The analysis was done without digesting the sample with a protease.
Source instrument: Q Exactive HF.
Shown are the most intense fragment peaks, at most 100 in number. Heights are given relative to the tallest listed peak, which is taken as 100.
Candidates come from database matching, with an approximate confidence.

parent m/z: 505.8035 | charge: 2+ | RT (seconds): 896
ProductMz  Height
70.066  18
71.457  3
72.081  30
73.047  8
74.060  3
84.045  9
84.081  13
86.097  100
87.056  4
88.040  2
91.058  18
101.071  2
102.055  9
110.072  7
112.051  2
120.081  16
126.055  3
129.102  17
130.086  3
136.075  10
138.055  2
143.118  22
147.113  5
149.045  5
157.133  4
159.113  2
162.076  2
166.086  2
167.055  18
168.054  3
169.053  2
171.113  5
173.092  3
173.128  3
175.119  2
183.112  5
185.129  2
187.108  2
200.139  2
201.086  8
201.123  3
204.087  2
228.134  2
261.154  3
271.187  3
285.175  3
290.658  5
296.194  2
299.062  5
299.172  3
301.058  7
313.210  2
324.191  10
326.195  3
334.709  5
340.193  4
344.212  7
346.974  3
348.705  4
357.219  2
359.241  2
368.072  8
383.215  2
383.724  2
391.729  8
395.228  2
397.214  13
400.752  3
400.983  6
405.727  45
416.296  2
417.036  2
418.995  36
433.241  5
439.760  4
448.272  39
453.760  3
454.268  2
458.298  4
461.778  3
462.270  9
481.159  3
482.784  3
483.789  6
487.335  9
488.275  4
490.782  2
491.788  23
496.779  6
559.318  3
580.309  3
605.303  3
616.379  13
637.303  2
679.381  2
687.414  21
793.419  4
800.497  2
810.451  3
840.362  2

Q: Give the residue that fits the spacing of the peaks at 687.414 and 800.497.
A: The peaks are 113.083 apart, matching leucine or isoleucine (L/I) with residue mass 113.084.

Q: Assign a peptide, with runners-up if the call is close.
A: (pyro)-QVIAEAIRK, 99%

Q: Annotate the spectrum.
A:
72.081: imm. V
84.045: a_1
84.081: imm. K-NH3
86.097: imm. L/I
101.071: imm. Q
102.055: imm. E
129.102: y_1-H2O
130.086: y_1-NH3
147.113: y_1
183.112: a_2
296.194: a_3
324.191: b_3
344.212: y_6(2+)
395.228: b_4
400.752: y_7(2+)
416.296: y_3
487.335: y_4
616.379: y_5
687.414: y_6
800.497: y_7